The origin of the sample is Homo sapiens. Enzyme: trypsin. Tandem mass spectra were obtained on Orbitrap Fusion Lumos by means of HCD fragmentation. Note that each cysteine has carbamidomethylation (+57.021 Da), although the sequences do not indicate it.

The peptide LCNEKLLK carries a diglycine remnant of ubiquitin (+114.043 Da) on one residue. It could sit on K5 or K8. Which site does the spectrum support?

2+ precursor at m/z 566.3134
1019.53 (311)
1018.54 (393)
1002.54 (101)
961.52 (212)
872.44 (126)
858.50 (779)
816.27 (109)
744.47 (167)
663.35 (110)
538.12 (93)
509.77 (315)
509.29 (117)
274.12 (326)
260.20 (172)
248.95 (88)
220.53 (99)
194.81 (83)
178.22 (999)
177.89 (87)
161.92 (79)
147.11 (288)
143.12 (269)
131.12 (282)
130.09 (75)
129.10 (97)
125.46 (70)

The answer is K5, corresponding to LCNEK[GG]LLK. What is seen for y1 at 147.11, y2 at 260.20 and b6 at 872.44 fits K5 and does not fit K8.

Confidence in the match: 0.99
Peak identities:
147.11: y1
260.20: y2
744.47: y5
858.50: y6
1018.54: y7
509.77: y7^2
274.12: b2
872.44: b6
129.10: y1-18
130.09: y1-17